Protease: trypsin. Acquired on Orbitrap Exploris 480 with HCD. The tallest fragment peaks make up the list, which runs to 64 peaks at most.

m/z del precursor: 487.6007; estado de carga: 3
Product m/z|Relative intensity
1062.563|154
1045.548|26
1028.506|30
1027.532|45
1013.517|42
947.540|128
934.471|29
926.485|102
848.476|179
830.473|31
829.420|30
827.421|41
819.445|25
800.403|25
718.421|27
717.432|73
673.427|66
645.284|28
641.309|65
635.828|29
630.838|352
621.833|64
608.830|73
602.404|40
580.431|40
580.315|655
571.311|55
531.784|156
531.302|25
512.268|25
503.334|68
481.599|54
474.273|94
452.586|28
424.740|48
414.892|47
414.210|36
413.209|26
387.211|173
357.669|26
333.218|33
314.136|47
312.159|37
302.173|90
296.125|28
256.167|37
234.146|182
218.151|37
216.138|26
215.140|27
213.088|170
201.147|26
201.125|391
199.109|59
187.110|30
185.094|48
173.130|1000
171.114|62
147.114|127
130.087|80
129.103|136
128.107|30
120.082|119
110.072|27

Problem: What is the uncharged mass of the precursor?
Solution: By the relation M = (m/z − 1.00728) × 3, M is 1459.780 Da.

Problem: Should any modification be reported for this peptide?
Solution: No modifications to list.

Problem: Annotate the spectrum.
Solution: 173.130 [a2], 580.315 [y10^2], 201.125 [b2], 630.838 [y11^2], 234.146 [y2], 848.476 [y7], 387.211 [y10^3], 213.088 [int. PD], 531.784 [y9^2], 1062.563 [y9], 129.103 [y1-H2O], 947.540 [y8], 147.114 [y1], 474.273 [y8^2], 302.173 [b3], 130.087 [y1-NH3], 717.432 [y6], 621.833 [y11-H2O^2], 171.114 [int. TP-CO], 199.109 [int. TP], 571.311 [y10-H2O^2], 481.599 [precursor-H2O^3], 424.740 [y7^2], 185.094 [int. PD-CO], 314.136 [int. TPD], 602.404 [y5], 312.159 [int. PDV], 333.218 [y3], 187.110 [int. VS], 296.125 [int. TPD-H2O], 215.140 [y4-NH3^2], 413.209 [int. TPDV], 1045.548 [y9-NH3], 216.138 [y2-H2O]

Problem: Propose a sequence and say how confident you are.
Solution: SLTPDVMDRIVSK 0.99